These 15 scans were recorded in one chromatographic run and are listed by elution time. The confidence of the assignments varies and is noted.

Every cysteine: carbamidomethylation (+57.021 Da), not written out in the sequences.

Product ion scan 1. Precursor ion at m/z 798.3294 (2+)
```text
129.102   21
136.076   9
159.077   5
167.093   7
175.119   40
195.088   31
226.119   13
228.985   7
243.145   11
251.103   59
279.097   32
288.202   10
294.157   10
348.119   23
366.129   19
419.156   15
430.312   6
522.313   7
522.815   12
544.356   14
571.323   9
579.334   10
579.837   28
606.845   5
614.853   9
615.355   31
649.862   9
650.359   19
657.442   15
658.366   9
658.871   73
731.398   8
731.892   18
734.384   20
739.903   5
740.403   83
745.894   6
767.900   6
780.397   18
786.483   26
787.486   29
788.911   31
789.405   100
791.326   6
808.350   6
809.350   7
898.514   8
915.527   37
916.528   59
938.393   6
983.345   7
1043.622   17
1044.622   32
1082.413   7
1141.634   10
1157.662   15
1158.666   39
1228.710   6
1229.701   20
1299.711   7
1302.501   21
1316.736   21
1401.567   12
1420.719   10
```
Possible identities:
- GHVGYVMCDNCGAR | 0.90
Peak assignments: y1 (175.12); y8 (983.35); y9 (1082.41); y11 (1302.50); y12 (1401.57); b2 (195.09); b3 (294.16); a2 (167.09); imm. Y (136.08)

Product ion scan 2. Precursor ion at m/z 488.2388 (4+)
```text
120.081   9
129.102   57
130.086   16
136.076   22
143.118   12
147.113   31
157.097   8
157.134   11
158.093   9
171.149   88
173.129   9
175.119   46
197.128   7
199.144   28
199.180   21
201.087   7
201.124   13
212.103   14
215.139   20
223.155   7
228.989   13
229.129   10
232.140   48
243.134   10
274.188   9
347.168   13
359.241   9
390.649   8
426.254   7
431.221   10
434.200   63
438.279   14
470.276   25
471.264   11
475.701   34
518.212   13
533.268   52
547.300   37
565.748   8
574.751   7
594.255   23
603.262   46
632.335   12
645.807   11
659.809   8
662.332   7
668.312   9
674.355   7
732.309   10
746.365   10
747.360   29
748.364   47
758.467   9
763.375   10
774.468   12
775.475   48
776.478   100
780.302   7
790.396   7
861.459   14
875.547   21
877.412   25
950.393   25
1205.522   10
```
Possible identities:
- AVHSSEHSDPTGIVVSDGR | 0.99
Peak assignments: y1 (175.12); y2 (232.14); y3 (347.17); y4 (434.20); y5 (533.27); y6 (632.34); b9 (950.39); b9++ (475.70); b11++ (574.75); b12 (1205.52); b12++ (603.26); b13++ (659.81); y1-NH3 (158.09); b11-H2O++ (565.75); b12-H2O++ (594.26); a2 (143.12)

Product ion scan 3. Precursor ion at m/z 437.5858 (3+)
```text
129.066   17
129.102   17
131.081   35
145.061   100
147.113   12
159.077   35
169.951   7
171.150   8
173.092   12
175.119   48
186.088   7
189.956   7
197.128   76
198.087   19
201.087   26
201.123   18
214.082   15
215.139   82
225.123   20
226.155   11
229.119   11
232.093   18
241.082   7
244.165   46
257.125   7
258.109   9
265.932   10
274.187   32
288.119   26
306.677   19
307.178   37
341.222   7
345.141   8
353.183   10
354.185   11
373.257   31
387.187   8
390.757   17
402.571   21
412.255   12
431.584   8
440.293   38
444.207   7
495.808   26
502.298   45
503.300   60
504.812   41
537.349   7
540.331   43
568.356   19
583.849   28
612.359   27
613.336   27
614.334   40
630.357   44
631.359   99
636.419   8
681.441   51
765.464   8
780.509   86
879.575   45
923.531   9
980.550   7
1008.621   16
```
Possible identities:
- SGSAEVVLRPAPK | 0.99
Peak assignments: y1 (147.11); y2 (244.17); y4 (412.26); y5 (568.36); y6 (681.44); y6++ (341.22); y7 (780.51); y7++ (390.76); y8 (879.58); y8++ (440.29); y9 (1008.62); y9++ (504.81); y10++ (540.33); y11++ (583.85); y12++ (612.36); b2 (145.06); b3 (232.09); y1-H2O (129.10); y2-H2O (226.16); y9-H2O++ (495.81); b3-H2O (214.08); p-H2O+++ (431.58); internal SAE (288.12); internal GSAE (345.14); internal SAEV (387.19)

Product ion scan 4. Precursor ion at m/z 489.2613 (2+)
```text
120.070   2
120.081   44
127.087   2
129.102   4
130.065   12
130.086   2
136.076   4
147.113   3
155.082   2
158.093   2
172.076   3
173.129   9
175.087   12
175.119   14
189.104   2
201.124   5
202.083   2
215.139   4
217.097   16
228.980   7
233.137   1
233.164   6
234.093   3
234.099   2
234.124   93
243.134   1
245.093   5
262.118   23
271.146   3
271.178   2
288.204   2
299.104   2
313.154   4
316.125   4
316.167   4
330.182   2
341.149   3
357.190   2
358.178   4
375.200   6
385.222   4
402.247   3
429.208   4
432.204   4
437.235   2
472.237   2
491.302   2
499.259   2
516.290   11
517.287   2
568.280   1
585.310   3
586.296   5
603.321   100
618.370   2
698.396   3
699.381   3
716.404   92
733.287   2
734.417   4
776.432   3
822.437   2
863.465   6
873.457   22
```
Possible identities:
- NFISNNIR | 0.99
Peak assignments: y1 (175.12); y2 (288.20); y3 (402.25); y4 (516.29); y5 (603.32); y6 (716.40); y7 (863.47); b2 (262.12); b3 (375.20); y1-NH3 (158.09); y2-NH3 (271.18); y3-NH3 (385.22); y4-NH3 (499.26); y5-H2O (585.31); y5-NH3 (586.30); y6-H2O (698.40); y6-NH3 (699.38); b2-NH3 (245.09); b3-H2O (357.19); b3-NH3 (358.18); a2 (234.12); internal IS-CO (173.13); internal IS (201.12); internal SN (202.08); internal SNN (316.13); internal ISNN (429.21); imm. F (120.08)

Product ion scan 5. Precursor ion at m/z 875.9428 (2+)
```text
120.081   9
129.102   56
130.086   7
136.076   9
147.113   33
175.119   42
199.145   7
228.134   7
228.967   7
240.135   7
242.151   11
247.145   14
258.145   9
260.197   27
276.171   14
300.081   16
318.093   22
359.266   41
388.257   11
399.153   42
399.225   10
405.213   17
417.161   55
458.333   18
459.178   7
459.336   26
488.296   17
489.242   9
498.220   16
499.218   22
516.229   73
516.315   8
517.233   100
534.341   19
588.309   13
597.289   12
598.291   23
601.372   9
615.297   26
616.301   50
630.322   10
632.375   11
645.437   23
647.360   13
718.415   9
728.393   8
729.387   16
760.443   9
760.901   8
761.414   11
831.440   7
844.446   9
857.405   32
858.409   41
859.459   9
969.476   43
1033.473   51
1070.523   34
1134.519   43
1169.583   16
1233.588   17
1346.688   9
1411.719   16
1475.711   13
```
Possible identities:
- FKELVTPNLGGM[Oxidation]GSER | 0.90
Peak assignments: y1 (175.12); y10 (1033.47); y11 (1134.52); y12 (1233.59); y14 (1475.71); b2 (276.17); b3 (405.21); b6 (718.42); y10-CH4SO (969.48); y11-CH4SO (1070.52); y12-CH4SO (1169.58); y14-CH4SO (1411.72); internal LGG (228.13); imm. F (120.08)

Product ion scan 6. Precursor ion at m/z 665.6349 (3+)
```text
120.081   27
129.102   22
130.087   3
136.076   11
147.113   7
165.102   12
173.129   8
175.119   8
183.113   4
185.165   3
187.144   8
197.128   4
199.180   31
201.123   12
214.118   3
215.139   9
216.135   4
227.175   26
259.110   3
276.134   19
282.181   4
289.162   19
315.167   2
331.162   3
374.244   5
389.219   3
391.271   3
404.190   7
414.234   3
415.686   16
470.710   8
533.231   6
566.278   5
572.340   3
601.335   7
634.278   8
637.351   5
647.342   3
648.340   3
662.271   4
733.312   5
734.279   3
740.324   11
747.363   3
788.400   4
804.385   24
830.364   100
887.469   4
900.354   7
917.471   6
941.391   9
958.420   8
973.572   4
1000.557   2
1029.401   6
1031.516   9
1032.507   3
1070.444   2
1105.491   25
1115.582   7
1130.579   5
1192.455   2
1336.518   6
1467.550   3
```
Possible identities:
- ITITVMGSYECPNCGHR | 0.90
Peak assignments: y1 (175.12); y6 (740.32); y7 (900.35); y8 (1029.40); y9 (1192.46); y11 (1336.52); y12 (1467.55); y12++ (734.28); y16++ (941.39); b2 (215.14); b2-H2O (197.13); a2 (187.14); imm. Y (136.08)
Apparently also in the isolation window: LIFQPAEEDGGR (2+, m/z 666.33): b2 (227.18); y3 (289.16); b3 (374.24); y4 (404.19); y5 (533.23); y6 (662.27); y7 (733.31); y8 (830.36); y9 (958.42); y10 (1105.49)

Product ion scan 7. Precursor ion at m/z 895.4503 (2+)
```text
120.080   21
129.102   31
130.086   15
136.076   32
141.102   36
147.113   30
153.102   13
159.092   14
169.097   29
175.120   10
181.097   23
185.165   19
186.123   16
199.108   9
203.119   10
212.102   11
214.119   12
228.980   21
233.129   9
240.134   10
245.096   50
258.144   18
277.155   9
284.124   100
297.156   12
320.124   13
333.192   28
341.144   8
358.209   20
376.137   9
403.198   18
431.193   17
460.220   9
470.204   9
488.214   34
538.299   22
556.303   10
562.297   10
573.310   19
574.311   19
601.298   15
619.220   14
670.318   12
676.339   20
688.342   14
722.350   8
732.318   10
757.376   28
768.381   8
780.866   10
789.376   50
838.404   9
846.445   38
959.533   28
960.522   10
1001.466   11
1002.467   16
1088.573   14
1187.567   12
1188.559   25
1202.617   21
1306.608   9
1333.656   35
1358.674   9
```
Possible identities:
- LVPM[Oxidation]MNELGINTQWK | 0.95
Peak assignments: y1 (147.11); y2 (333.19); y4 (562.30); y5 (676.34); y7 (846.45); y8 (959.53); y9 (1088.57); y10 (1202.62); y11 (1333.66); y13++ (789.38); y1-H2O (129.10); y1-NH3 (130.09); y13-CH4SO++ (757.38); y13-NH3++ (780.87); a2 (185.17); internal PM[Oxidation]M (376.14); internal MNEL (488.21); internal PM[Oxidation]MNE (619.22); imm. W (159.09)

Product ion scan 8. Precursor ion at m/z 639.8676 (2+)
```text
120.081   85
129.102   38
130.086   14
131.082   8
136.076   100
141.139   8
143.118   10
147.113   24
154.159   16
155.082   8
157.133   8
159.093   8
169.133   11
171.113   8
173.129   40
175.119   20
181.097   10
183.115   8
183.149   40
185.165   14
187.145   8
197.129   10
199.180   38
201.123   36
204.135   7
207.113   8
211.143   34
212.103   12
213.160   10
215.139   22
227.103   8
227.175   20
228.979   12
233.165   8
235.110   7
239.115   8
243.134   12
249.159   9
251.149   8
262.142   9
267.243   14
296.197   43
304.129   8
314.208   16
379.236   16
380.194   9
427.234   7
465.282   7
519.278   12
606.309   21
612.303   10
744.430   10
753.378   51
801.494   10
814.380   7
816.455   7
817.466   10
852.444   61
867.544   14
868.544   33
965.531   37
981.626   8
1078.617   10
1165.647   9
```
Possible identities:
- LSIIVFSGTVDK | 0.99
Peak assignments: y1 (147.11); y2 (262.14); y5 (519.28); y6 (606.31); y7 (753.38); y8 (852.44); y9 (965.53); y10 (1078.62); y11 (1165.65); b2 (201.12); b3 (314.21); y1-H2O (129.10); y1-NH3 (130.09); b2-H2O (183.12); b3-H2O (296.20); a2 (173.13); internal IV-CO (185.17); internal II-CO (199.18); internal IV (213.16); internal II (227.18); imm. F (120.08)

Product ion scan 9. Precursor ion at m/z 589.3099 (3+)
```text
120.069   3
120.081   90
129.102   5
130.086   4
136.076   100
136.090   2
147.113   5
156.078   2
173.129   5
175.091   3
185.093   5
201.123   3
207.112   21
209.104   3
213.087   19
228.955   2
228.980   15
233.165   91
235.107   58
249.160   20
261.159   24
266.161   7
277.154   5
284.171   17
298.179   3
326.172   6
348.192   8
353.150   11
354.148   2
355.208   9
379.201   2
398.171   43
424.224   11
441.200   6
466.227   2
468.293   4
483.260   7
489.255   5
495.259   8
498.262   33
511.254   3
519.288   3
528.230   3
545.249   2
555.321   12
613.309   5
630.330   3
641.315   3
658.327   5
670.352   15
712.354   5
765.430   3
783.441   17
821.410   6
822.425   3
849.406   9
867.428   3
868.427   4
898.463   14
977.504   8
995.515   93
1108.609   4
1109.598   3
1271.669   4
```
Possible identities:
- FIYAYIPDIDSLAHK | 0.99
Peak assignments: y1 (147.11); y2 (284.17); y3 (355.21); y4 (468.29); y5 (555.32); y6 (670.35); y7 (783.44); y8 (898.46); y9 (995.52); y9++ (498.26); y10 (1108.61); y11 (1271.67); b2 (261.16); b3 (424.22); b4 (495.26); b5 (658.33); y1-H2O (129.10); y1-NH3 (130.09); y2-H2O (266.16); y7-H2O (765.43); y9-H2O (977.50); y9-H2O++ (489.26); a2 (233.17); a5 (630.33); internal SL-CO (173.13); internal PD-CO (185.09); internal SL (201.12); internal YA-CO (207.11); internal AH (209.10); internal PD (213.09); internal YA (235.11); internal IY-CO (249.16); internal IY (277.15); internal IPD (326.17); internal IYA (348.19); internal YAY (398.17); internal PDID (441.20); internal IYAY (511.25); internal PDIDS (528.23); internal PDIDSL (641.32); imm. F (120.08); imm. Y (136.08)

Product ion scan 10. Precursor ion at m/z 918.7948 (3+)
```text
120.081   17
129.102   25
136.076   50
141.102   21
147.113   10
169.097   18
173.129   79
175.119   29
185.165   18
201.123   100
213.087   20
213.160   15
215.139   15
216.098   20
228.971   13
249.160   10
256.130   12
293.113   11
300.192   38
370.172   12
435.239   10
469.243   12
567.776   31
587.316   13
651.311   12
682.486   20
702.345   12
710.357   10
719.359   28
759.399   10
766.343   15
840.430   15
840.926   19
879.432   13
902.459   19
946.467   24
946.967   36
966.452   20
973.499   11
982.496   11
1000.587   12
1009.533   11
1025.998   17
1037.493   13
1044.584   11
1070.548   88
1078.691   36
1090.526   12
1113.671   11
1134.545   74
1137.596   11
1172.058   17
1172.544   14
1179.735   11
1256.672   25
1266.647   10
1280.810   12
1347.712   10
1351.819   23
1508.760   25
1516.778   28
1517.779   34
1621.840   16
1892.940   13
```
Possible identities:
- TVVIYESAPDYPYPDKWAEIIER | 0.90
Peak assignments: y1 (175.12); y8 (1044.58); y10 (1256.67); y12 (1516.78); y13++ (840.43); y15++ (946.47); b2 (201.12); b3 (300.19); a2 (173.13); internal SAP (256.13); imm. Y (136.08); y13++ M+1 (840.93); y15++ M+1 (946.97); y12 M+1 (1517.78)

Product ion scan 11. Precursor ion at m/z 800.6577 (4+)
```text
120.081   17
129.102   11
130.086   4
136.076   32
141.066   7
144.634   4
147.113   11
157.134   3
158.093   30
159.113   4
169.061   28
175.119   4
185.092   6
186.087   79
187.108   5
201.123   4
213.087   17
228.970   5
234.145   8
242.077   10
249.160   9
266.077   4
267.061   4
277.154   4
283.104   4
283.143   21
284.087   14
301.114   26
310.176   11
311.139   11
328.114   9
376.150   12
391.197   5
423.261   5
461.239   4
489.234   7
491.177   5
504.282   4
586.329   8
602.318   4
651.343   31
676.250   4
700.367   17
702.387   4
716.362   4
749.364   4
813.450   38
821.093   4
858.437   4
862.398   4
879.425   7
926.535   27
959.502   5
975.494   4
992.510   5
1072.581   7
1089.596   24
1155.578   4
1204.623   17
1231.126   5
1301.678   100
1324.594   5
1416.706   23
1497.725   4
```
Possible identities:
- FYISVEPLNDKTIELISNGTIKEDMDSK | 0.60
Peak assignments: y1 (147.11); y2 (234.15); y12 (1324.59); y22++ (1231.13); y22+++ (821.09); b2 (311.14); y1-H2O (129.10); y1-NH3 (130.09); a2 (283.14); imm. F (120.08); imm. Y (136.08)

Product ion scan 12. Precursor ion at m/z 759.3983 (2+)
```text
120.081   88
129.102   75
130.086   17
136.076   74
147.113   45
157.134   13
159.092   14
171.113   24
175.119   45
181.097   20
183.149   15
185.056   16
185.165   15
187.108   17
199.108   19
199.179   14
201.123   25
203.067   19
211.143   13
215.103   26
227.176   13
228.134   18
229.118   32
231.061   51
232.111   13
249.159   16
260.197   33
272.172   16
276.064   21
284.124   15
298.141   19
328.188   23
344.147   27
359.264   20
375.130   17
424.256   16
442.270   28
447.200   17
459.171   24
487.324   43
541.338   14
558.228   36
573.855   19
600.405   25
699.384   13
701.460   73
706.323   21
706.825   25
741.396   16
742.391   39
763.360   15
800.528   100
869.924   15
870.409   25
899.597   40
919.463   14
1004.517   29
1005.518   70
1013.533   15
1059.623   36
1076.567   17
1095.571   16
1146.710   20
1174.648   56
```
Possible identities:
- DDIDCVVTLGAVIK | 0.99
Peak assignments: y1 (147.11); y2 (260.20); y3 (359.26); y5 (487.32); y6 (600.41); y7 (701.46); y8 (800.53); y9 (899.60); y10 (1059.62); y11 (1174.65); b2 (231.06); b3 (344.15); b4 (459.17); y1-H2O (129.10); y1-NH3 (130.09); a2 (203.07); internal GAV (228.13)

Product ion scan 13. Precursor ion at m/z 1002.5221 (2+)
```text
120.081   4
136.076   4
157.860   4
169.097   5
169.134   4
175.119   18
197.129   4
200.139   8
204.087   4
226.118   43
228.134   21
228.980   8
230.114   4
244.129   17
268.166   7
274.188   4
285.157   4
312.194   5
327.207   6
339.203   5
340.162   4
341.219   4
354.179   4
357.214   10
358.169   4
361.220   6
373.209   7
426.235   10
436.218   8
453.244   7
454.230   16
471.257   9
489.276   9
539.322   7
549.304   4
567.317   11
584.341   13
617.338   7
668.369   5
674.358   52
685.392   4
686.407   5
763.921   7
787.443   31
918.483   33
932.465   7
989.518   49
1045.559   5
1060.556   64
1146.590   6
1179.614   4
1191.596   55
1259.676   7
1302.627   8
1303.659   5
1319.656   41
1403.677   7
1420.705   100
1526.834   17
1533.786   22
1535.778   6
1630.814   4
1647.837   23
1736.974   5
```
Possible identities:
- GSVLNITQMAAMLGQQSVR | 0.99
Peak assignments: y1 (175.12); y2 (274.19); y3 (361.22); y4 (489.28); y5 (617.34); y6 (674.36); y7 (787.44); y8 (918.48); y9 (989.52); y10 (1060.56); y11 (1191.60); y12 (1319.66); y13 (1420.71); y14 (1533.79); y15 (1647.84); b3 (244.13); b4 (357.21); b5 (471.26); b6 (584.34); b7 (685.39); y12-NH3 (1302.63); y13-NH3 (1403.68); y15-NH3 (1630.81); b3-H2O (226.12); b4-H2O (339.20); b5-H2O (453.24); b5-NH3 (454.23); b6-NH3 (567.32); internal LN-CO (200.14); internal LN (228.13); internal TQ (230.11); internal LNI (341.22)

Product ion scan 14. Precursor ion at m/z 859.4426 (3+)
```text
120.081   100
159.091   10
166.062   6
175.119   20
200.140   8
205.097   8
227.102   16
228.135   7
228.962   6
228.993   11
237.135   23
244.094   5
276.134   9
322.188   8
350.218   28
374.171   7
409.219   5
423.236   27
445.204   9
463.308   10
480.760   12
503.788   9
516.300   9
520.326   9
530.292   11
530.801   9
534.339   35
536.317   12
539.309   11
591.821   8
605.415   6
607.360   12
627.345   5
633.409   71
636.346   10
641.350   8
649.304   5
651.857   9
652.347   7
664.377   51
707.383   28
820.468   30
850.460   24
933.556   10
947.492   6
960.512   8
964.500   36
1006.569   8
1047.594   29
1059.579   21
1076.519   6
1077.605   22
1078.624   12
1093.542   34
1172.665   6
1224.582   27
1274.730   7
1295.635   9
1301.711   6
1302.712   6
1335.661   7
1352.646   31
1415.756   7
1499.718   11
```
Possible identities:
- VHLIAVPEFAFGAMENWGAITFR | 0.99
Peak assignments: y1 (175.12); y2 (322.19); y3 (423.24); y4 (536.32); y5 (607.36); y6 (664.38); y7 (850.46); y8 (964.50); y9 (1093.54); y10 (1224.58); y11 (1295.64); y12 (1352.65); y13 (1499.72); b2 (237.14); b3 (350.22); b4 (463.31); b5 (534.34); b6 (633.41); b9 (1006.57); b9++ (503.79); b10 (1077.61); b10++ (539.31); b12++ (641.35); y9-NH3 (1076.52); a6 (605.42); internal FG (205.10); internal PE (227.10); internal EN (244.09); internal AFG (276.13); internal PEF (374.17); imm. F (120.08); imm. W (159.09)

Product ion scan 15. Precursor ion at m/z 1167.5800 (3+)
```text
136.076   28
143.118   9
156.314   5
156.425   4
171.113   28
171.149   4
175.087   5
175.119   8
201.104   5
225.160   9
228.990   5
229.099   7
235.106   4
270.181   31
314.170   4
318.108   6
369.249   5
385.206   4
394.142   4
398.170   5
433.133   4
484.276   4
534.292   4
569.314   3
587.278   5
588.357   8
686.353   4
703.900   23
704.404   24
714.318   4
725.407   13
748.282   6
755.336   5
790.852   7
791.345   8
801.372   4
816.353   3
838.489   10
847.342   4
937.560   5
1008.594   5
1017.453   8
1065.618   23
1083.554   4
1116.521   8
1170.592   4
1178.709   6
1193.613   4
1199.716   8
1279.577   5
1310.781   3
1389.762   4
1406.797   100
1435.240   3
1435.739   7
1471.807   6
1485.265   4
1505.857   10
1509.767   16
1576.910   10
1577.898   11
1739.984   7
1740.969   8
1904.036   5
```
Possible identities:
- VAVVDW[Oxidation]DTDVYM[Oxidation]TAYYAVPMIGAVLHTVNVR | 0.99
Peak assignments: y1 (175.12); y6 (725.41); y7 (838.49); y8 (937.56); y9 (1008.59); y10 (1065.62); y11 (1178.71); y13 (1406.80); y13++ (703.90); y14 (1505.86); y15 (1576.91); y16 (1739.98); b2 (171.11); b3 (270.18); b4 (369.25); b5 (484.28); b6 (686.35); b7 (801.37); b9 (1017.45); b10 (1116.52); b11 (1279.58); y13-NH3 (1389.76); a2 (143.12); internal PM-CO (201.10); internal PM (229.10); internal AY (235.11); internal VVD (314.17); internal DW[Oxidation] (318.11); internal AVVD (385.21); internal AYY (398.17); internal DW[Oxidation]D (433.13); internal PMIGAV (569.31); imm. Y (136.08); y13++ M+1 (704.40)

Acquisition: The sample: organism: Metallosphaera javensis and Candidatus Micrarchaeota ARM-1; material: whole cells; treatment: co-culture with symbiont ARM-1. Proteins were proteolysed with trypsin. Note that the data were acquired on Orbitrap Exploris 480 with HCD fragmentation.